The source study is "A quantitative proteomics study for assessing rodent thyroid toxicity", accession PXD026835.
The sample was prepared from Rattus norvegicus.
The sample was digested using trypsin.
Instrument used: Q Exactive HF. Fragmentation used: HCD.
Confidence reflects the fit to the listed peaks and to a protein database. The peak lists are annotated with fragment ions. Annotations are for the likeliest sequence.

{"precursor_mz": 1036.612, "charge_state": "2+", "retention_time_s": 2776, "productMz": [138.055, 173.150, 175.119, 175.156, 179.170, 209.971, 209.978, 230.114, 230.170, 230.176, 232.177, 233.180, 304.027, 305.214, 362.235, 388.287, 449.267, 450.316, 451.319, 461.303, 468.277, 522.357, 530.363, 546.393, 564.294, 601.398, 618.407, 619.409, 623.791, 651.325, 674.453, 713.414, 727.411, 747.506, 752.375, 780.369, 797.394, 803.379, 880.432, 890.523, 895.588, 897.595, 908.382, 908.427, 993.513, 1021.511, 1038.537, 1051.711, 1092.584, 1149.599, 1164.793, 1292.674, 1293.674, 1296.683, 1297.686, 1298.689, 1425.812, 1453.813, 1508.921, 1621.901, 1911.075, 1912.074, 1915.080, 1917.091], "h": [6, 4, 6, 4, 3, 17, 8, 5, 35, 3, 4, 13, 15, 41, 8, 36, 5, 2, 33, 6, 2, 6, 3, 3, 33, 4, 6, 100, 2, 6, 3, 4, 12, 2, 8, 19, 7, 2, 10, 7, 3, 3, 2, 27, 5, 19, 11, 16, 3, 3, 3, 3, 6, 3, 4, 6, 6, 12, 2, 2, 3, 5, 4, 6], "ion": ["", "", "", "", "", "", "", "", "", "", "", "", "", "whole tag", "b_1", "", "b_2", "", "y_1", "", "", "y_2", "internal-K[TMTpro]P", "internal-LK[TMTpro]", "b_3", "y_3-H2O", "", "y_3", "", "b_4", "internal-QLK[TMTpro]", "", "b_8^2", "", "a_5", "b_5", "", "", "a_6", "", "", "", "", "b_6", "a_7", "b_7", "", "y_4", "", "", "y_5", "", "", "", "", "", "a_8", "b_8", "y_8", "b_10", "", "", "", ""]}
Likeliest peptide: [TMTpro]-GSDSEQLK[TMTpro]PAK[TMTpro]
Chance of being right: 0.99
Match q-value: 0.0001 | Neutral mass: 2071.209 Da | Order not shown by the fragments: none